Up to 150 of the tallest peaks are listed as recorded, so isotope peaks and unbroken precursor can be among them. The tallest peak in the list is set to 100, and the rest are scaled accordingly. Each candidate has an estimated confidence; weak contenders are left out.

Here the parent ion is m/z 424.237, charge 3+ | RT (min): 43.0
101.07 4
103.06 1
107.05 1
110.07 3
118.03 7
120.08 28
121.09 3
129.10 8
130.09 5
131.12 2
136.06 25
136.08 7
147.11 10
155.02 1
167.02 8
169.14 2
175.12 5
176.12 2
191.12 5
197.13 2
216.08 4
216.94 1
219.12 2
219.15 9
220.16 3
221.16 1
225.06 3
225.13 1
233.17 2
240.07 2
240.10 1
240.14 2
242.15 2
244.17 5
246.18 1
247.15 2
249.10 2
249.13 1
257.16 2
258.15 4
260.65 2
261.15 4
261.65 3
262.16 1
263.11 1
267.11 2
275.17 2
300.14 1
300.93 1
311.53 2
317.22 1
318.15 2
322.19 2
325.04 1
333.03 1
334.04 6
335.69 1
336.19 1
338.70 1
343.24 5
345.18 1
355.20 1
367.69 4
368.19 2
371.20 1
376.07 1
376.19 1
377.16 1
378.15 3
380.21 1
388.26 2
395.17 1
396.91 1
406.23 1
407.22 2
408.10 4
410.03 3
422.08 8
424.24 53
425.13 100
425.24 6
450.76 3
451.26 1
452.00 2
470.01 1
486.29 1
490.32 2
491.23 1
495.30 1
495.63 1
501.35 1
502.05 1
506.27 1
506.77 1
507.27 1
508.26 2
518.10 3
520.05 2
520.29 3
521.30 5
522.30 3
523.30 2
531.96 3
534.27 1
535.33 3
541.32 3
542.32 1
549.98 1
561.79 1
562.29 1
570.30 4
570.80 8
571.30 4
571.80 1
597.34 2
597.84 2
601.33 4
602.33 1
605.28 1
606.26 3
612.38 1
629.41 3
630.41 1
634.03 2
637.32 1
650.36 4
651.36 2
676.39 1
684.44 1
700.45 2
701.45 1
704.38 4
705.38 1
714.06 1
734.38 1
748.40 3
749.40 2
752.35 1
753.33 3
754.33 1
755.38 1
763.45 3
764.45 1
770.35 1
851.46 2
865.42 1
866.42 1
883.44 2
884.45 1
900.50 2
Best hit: IQEHIDFLQK [0.99]
Formula: C58H91N15O17; Share of listed intensity explained: 23%; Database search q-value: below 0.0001; Neutral mass: 1269.689 Da
Peak assignments: y1 (147.11), y2 (275.17), y3 (388.26), y4 (535.33), y5 (650.36), y6 (763.45), y7 (900.50), y7 2+ (450.76), b2 (242.15), b4 (508.26), b7 (883.44), y1-H2O (129.10), y1-NH3 (130.09), y2-H2O (257.16), y2-NH3 (258.15), y8-H2O 2+ (506.27), y9-H2O 2+ (570.30), y9-NH3 2+ (570.80), b2-NH3 (225.13), b4-NH3 (491.23), b7-H2O (865.42), b7-NH3 (866.42), int IDF (376.19), int QEH-H2O (377.16), int QEH (395.17), imm. Q (101.07), imm. H (110.07), imm. F (120.08), imm. F iso1 (121.09), y7 2+ iso1 (451.26), y8-H2O 2+ iso1 (506.77), y8-H2O 2+ iso2 (507.27), y9-NH3 2+ iso1 (571.30), y9-NH3 2+ iso2 (571.80), y5 iso1 (651.36), y6 iso1 (764.45)

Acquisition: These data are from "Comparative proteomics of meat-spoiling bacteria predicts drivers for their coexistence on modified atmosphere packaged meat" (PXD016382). Conditions of this sample: material: bacterial cells; medium: meat simulation medium; time: exponential growth phase. For digestion, trypsin was used. Recorded with HCD fragmentation (instrument: Q Exactive HF-X).